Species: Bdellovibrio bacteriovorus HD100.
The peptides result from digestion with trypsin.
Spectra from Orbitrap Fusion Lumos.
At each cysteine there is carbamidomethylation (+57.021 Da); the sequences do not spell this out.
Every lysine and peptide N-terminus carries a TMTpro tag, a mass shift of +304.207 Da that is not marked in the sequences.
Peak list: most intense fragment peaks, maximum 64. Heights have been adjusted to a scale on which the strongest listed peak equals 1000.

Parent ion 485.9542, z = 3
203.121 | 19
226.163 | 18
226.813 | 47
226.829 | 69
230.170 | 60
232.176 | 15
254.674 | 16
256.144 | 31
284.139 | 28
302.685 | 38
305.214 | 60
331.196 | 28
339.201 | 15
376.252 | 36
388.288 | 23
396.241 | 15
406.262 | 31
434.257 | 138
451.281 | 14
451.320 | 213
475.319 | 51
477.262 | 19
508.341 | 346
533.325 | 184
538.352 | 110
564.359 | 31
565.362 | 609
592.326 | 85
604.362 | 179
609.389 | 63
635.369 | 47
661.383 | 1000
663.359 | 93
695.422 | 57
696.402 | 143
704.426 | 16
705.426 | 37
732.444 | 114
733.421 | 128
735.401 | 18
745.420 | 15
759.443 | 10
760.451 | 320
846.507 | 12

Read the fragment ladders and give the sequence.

The precursor at m/z 485.9542, charge 3+, has a neutral mass of 1454.841 Da.

From a start of water plus a proton (19.018), the y ions read from the C-terminal end:
y1 451.320: +432.302 = K(+304.21)
y2 508.341: +57.021 = G
y3 565.362: +57.021 = G
y4 696.402: +131.040 = M
Subtract the last y ion from the whole peptide (MH+): 759.45 = an unread stretch

b ions read from the N-terminal end; the starting point is a proton (1.007):
b1 434.257: +433.250 = E with the terminal +304.21
b2 533.325: +99.068 = V
b3 604.362: +71.037 = A
b4 661.383: +57.021 = G
b5 760.451: +99.068 = V

EVAGVMGGK, calculated mass 1454.841 Da, is the peptide that was matched.

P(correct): 0.99
Annotation:
- 451.320: y1+
- 226.163: y1++
- 508.341: y2+
- 254.674: y2++
- 565.362: y3+
- 696.402: y4+
- 434.257: b1+
- 533.325: b2+
- 604.362: b3+
- 661.383: b4+
- 760.451: b5+
- 406.262: a1+
- 305.214: intact tag